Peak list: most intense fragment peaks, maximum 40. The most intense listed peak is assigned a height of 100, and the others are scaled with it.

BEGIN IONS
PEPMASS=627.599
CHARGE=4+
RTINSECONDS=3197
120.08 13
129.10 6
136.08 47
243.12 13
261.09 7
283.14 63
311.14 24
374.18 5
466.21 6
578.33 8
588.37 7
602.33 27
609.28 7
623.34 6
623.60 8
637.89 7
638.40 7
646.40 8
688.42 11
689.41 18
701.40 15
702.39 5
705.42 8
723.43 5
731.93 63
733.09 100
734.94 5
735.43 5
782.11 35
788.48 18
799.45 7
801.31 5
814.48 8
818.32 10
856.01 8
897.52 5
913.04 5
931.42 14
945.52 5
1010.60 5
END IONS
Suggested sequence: YFMELLLEKGKPLMLVGNAGVGK (prob. 99%)
Bond coverage: 12 of 22
Precursor neutral mass: 2506.367 Da
Stretches of unproven order: K9-K11, P12-L13, G17-K23
Peaks accounted for: imm. F at 120.08 | y1-H2O at 129.10 | imm. Y at 136.08 | internal ME at 261.09 | a2 at 283.14 | b2 at 311.14 | internal MEL at 374.18 | y12(2+) at 578.33 | y7 at 602.33 | precursor-NH3(4+) at 623.34 | precursor-NH3(4+) M+1 at 623.60 | y19(3+) at 646.40 | y20(3+) at 689.41 | y8 at 701.40 | y21(3+) at 733.09 | y15(2+) at 734.94 | y22(3+) at 782.11 | y16(2+) at 799.45 | y9 at 814.48 | y17(2+) at 856.01 | y10 at 945.52

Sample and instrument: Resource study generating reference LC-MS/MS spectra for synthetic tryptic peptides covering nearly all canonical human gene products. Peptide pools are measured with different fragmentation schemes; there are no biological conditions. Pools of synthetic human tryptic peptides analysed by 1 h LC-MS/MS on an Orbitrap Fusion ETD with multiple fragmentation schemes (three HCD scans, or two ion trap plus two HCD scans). Fragmentation technique: HCD. Source: synthetic peptides.